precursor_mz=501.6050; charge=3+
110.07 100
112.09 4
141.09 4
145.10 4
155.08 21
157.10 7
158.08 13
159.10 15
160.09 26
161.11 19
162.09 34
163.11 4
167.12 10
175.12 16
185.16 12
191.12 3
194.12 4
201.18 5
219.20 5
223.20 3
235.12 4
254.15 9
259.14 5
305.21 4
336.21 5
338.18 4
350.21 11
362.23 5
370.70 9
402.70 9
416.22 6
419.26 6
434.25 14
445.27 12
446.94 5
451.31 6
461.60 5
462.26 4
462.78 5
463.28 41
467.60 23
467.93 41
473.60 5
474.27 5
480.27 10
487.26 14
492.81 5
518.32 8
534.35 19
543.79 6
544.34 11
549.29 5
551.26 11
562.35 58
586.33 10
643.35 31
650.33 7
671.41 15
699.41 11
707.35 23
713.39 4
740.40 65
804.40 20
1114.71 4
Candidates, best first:
- (itraq8)-GTVHPGVAGM(ox)TR 99%
PTMs: an iTRAQ 8-plex tag on the N-terminus and oxidation on M10
Chemical formula: C56[13C]7H107N20[15N]O19S
Theoretical neutral mass: 1501.7978 Da
Cleavages seen: 8 of 11
Stretches of unproven order: A8-T11
Peak assignments: imm. H = 110.07, imm. R-NH3 = 112.09, int(PG) = 155.08, int(GV) = 157.10, y1 = 175.12, int(HP) = 235.12, int(PGV) = 254.15, y2-NH3 = 259.14, tag ion = 305.21, int(TVH) = 338.18, b4++ = 350.21, b1 = 362.23, y8-CH4SO++ = 370.70, y8++ = 402.70, y4-CH4SO = 416.22, b2-H2O = 445.27, b2 = 463.28, precursor-CH4SO+++ = 480.27, y5-CH4SO = 487.26, a3 = 534.35, b3-H2O = 544.34, y5 = 551.26, b3 = 562.35, y6-CH4SO = 586.33, y7-CH4SO = 643.35, y6 = 650.33, a4 = 671.41, b4 = 699.41, y7 = 707.35, y8-CH4SO = 740.40, y8 = 804.40

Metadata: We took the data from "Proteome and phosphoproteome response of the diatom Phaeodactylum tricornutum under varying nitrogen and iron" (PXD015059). The origin of the sample is Phaeodactylum tricornutum. Sample conditions: material: cells; fraction: fraction 2. The mass spectrometer used for acquisition was LTQ Orbitrap Velos.